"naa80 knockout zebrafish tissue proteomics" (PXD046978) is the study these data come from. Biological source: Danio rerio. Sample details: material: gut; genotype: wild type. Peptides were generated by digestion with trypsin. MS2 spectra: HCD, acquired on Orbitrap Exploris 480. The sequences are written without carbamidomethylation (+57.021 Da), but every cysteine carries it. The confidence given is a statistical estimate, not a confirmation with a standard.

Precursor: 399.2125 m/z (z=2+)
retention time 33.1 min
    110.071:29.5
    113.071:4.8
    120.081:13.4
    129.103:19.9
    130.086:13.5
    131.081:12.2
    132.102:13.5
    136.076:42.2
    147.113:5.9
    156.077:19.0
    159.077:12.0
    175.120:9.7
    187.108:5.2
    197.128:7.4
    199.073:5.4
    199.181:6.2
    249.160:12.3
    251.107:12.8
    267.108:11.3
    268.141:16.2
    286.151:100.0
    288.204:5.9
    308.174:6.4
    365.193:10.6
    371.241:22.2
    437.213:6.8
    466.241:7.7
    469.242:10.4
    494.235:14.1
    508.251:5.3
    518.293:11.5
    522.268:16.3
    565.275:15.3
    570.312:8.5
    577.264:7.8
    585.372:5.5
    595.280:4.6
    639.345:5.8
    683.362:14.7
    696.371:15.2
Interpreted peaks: 110.071 -> imm(H), 131.081 -> a2, 132.102 -> y1, 159.077 -> b2, 308.174 -> internal-GIH, 365.193 -> internal-GGIH, 437.213 -> internal-GIHE, 466.241 -> b5, 469.242 -> y4, 595.280 -> b6, 639.345 -> y6, 696.371 -> y7
Peptide call: TGGIHEAL
Match probability: 0.99
Formula: C34H56N10O12 | Backbone bonds with an ion: 6 of 7 | Observed mass: 796.410 Da | Order not shown by the fragments: G3-I4